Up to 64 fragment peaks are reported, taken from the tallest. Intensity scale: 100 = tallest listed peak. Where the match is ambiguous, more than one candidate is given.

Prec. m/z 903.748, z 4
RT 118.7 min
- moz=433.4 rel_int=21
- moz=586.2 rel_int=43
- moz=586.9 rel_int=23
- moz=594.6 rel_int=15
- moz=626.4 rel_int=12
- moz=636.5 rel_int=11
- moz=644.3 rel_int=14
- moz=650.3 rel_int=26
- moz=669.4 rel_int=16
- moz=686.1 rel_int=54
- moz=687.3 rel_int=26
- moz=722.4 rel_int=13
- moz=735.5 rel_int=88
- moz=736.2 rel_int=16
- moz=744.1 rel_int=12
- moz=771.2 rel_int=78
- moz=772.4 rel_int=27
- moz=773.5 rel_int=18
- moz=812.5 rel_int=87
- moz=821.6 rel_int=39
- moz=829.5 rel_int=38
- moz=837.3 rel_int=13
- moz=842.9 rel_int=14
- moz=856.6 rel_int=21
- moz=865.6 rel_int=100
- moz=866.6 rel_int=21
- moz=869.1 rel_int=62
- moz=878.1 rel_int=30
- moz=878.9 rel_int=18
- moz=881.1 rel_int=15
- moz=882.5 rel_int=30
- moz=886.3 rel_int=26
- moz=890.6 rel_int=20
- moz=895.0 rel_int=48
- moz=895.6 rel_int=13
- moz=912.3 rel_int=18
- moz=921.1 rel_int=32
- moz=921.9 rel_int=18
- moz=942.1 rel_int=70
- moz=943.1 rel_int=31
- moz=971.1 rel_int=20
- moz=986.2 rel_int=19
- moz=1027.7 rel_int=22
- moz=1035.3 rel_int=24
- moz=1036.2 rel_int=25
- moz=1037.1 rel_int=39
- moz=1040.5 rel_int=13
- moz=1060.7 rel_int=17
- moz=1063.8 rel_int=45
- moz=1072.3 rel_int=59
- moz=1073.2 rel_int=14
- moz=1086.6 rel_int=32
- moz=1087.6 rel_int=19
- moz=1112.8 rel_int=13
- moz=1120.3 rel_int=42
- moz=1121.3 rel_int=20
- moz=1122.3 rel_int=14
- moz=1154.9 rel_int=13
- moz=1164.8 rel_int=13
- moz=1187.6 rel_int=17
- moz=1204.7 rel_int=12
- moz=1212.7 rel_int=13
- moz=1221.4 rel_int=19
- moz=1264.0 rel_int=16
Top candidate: (tmt)-K(tmt)QQNVDQAVATLQGEGLSVTGTVC(cam)HVGK(tmt) 99%
PTMs: a TMT 6/10/11-plex tag on the N-terminus, a TMT 6/10/11-plex tag on K1, carbamidomethylation on C24 and a TMT 6/10/11-plex tag on K28
Share of listed intensity explained: 53%
Bonds covered: 17 of 27
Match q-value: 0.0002
Precursor neutral mass: 3610.963 Da
Order not shown by the fragments: K1-D6, S18-V19, G21-V23, H25-V26, G27-K28
Assignments:
mz,ion
433.4,y2+
586.2,b6++
594.6,y9++
650.3,b7++
669.4,y4+
686.1,b8++
735.5,b9++
744.1,y12++
771.2,b10++
821.6,b11++
829.5,y5+
837.3,y14++
865.6,y15++
878.1,b12++
942.1,b13++
986.2,y17++
1027.7,y18-H2O++ or b25+++
1035.3,b15++
1063.8,b16++
1072.3,y19++
1086.6,y8+
1087.6,y8+ iso1
1120.3,b17++
1187.6,y9+
1221.4,y22++
1264.0,b20++

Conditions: The sample material stems from Homo sapiens. Digest: trypsin. Instrument: Orbitrap Fusion Lumos; fragmentation: CID. MS2 resolution: low (0.5 m/z tolerance).